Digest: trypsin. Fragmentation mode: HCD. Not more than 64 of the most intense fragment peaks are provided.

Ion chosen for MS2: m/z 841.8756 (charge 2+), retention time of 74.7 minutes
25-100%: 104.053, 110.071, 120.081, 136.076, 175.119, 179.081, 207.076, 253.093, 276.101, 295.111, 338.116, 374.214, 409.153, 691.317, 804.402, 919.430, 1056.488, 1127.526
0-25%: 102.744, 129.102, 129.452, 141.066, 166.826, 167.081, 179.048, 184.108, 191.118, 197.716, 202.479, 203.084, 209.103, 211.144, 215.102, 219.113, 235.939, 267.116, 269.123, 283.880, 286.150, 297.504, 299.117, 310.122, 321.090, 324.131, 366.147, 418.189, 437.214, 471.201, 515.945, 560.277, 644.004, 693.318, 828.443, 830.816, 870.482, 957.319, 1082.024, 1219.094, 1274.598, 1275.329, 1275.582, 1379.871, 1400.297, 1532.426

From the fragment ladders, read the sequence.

With m/z 841.8756 and charge 2+, the precursor has a neutral mass of 1681.737 Da.

Beginning at water plus a proton (19.018), read the y ions from the C-terminus:
y1 175.119: +156.101 = R
y3 374.214: +199.095 = tentatively A + Q, order unknown
y? 560.277: +186.063 = tentatively W, or A + D, or E + G, order unknown
y? 691.317: +131.040 = M
y? 804.402: +113.085 = L/I
y? 919.430: +115.028 = D
y? 1056.488: +137.058 = H
y? 1127.526: +71.038 = A
y? 1274.598: +147.072 = F
From the end of the y ladder to the whole peptide (MH+): 408.15 = an unread stretch

From the N-terminus, the b series, with one proton (1.007) as its origin:
b1 207.076: +206.069 = Y with the terminal +43.01
b2 338.116: +131.040 = M
b3 409.153: +71.037 = A

Partial sequence: (+43.01)-YMAFAHDLM[186.063 Da][199.095 Da]R. L = Leu or Ile.

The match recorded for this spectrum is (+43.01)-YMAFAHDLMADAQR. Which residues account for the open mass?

186.063: AD, 186.064 by calculation
199.095: AQ, 199.096 by calculation
Peptide mass: 1681.734 Da (calculated).

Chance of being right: 99%
Fragment assignments:
110.07,imm. H
374.21,y3
338.12,b2
207.08,b1
179.08,a1
804.40,y7
409.15,b3
919.43,y8
120.08,imm. F
175.12,y1
1127.53,y10
136.08,imm. Y
1056.49,y9
253.09,HD internal
104.05,imm. M
691.32,y6
219.11,AF internal
209.10,AH internal
560.28,y5
203.08,MA internal
1274.60,y11
310.12,a2
324.13,AHD internal
191.12,AF-CO internal
286.15,y2-NH3
437.21,AHDL internal
471.20,FAHD internal